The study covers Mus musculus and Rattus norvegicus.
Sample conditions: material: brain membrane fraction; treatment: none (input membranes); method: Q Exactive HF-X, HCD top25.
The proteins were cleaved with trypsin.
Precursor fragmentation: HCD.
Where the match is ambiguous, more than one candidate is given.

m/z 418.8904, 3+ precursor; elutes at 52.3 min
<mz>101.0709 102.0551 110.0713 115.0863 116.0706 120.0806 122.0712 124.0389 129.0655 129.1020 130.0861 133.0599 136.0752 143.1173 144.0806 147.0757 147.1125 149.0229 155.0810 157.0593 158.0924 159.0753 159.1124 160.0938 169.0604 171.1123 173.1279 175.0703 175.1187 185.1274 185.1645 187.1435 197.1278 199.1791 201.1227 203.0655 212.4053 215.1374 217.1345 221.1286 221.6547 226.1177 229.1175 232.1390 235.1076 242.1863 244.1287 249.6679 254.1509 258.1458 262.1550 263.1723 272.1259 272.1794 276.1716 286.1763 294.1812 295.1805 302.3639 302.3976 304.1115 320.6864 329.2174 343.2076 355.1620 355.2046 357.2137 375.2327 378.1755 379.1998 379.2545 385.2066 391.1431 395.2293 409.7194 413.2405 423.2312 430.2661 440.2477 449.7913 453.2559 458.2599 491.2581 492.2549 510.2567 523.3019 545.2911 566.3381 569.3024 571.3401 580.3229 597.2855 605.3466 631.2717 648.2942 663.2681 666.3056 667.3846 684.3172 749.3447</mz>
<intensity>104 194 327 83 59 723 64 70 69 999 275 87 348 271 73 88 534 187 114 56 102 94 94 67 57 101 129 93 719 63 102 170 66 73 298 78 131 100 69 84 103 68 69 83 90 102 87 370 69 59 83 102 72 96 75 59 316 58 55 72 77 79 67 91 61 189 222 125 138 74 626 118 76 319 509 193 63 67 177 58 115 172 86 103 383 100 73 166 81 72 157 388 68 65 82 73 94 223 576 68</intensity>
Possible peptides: {"LKDLTSSDTFK": "95%"}
Molecular formula: C55H91N13O20
Theoretical neutral mass: 1253.6503 Da
Matched intensity: 35%
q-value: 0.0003
Neutral mass: 1253.649 Da
Fragment annotation: 147.11: y(1), 294.18: y(2), 395.23: y(3), 510.26: y(4), 597.29: y(5), 684.32: y(6), 242.19: b(2), 357.21: b(3), 571.34: b(5), 286.18: b(5)(2+), 129.10: y(1)-18, 130.09: y(1)-17, 276.17: y(2)-18, 666.31: y(6)-18, 320.69: b(6)-18(2+), 329.22: a(3), 304.11: SDT internal, 391.14: TSSD internal, 458.26: KDLT internal, 120.08: imm. F, 295.18: y(2) 13C